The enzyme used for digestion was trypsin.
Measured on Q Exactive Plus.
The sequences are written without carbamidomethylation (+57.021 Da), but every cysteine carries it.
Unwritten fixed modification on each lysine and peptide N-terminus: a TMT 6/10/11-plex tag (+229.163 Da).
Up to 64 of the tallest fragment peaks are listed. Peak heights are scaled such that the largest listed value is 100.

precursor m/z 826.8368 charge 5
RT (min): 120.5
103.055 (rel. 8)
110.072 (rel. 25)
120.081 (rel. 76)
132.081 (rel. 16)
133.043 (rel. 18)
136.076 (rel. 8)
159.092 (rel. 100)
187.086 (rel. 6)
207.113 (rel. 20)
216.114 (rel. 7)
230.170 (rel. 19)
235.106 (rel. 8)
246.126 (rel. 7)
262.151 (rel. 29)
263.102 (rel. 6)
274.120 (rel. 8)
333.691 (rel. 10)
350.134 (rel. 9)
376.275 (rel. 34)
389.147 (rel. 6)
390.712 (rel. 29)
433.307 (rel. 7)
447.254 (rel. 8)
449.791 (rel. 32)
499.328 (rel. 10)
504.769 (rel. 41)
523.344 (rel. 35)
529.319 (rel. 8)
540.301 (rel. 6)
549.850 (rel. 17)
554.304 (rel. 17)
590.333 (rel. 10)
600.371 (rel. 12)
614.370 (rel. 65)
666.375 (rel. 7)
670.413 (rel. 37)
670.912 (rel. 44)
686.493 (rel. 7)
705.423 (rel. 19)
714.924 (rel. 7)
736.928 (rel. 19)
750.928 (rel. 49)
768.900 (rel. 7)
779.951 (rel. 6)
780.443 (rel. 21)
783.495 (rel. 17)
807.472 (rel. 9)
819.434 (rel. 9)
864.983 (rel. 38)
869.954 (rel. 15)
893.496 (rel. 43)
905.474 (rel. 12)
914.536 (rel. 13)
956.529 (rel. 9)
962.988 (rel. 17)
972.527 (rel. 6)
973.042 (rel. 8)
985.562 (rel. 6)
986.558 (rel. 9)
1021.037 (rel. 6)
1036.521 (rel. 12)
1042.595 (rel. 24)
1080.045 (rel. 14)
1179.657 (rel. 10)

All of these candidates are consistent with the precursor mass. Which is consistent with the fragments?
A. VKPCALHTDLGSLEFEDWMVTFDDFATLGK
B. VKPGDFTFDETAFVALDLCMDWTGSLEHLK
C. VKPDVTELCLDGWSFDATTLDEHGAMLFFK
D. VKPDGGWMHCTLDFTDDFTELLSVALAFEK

C, VKPDVTELCLDGWSFDATTLDEHGAMLFFK.

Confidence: good
Marked peaks: 110.072 = H immonium; 120.081 = F immonium; 133.043 = C(cam) immonium; 159.092 = W immonium; 207.113 = int. SF-CO; 230.170 = whole tag; 235.106 = int. SF; 246.126 = int. LC-CO; 263.102 = int. FD; 274.120 = int. LC; 350.134 = int. SFD; 376.275 = y1; 389.147 = int. CLD; 449.791 = b4(2+); 499.328 = b5(2+); 523.344 = y2; 549.850 = b6(2+); 590.333 = y8(2+); 614.370 = b7(2+); 670.413 = y3; 670.912 = b8(2+); 686.493 = b2; 750.928 = b9(2+); 768.900 = y11(2+); 783.495 = y4; 807.472 = b10(2+); 819.434 = y12(2+); 864.983 = b11(2+); 869.954 = y13(2+); 893.496 = b12(2+); 905.474 = y14(2+); 914.536 = y5; 962.988 = y15(2+); 1021.037 = b14-H2O(2+); 1036.521 = y16(2+); 1042.595 = y7; 1080.045 = y17(2+); 1179.657 = y8